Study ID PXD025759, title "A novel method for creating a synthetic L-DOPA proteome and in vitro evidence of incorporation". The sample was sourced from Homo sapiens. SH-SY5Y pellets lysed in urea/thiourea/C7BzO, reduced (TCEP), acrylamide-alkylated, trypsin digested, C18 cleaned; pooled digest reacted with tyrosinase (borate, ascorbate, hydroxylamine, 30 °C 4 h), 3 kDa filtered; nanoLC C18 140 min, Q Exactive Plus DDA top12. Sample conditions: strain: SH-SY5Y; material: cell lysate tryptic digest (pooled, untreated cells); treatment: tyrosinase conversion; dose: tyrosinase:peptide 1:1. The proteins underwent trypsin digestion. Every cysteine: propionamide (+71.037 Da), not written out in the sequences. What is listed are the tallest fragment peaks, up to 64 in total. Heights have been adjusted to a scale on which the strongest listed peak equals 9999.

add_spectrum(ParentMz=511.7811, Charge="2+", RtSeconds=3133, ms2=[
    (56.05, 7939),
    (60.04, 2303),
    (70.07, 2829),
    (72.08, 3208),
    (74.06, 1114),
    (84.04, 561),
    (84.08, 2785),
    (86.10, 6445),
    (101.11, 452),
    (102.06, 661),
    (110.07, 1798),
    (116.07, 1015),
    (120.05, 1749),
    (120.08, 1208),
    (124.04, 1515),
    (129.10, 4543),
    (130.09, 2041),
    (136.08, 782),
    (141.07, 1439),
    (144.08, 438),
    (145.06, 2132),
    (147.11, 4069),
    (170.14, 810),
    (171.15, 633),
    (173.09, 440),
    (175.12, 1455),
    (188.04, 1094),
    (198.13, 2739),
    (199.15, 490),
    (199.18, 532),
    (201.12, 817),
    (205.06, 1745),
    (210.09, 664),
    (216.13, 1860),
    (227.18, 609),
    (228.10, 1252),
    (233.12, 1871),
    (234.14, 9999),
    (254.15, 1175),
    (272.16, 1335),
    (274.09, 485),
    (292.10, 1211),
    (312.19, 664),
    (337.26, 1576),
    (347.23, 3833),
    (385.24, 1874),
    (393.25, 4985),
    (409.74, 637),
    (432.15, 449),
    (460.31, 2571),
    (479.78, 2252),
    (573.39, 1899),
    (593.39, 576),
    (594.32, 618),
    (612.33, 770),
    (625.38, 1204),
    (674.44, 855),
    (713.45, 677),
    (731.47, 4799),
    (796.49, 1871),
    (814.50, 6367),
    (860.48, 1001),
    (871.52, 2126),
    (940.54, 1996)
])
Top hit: SGM[Oxidation]GTLLISK
Posterior probability: 50%
Other contenders: SGM[Oxidation]GTLLLSK [50%]
Precursor neutral mass: 1021.548 Da
Marked peaks under the best match:
y_2 234.14
immonium L/I 86.10
y_8-CH4SO 814.50
y_7 731.47
y_1-H2O 129.10
y_1 147.11
y_3 347.23
immonium K-NH3 84.08
y_4 460.31
a_1 60.04
p-CH4SO 2+ 479.78
b_2 145.06
y_9-CH4SO 871.52
y_1-NH3 130.09
y_5 573.39
GTLL internal 385.24
y_2-H2O 216.13
GTL internal 272.16
b_3-CH4SO 228.10
b_3 292.10
GTL-H2O internal 254.15
immonium T 74.06
y_8-H2O 860.48
y_6 674.44
b_7-CH4SO 612.33
y_7-H2O 713.45
b_3-H2O 274.09
immonium K 101.11
b_5-H2O 432.15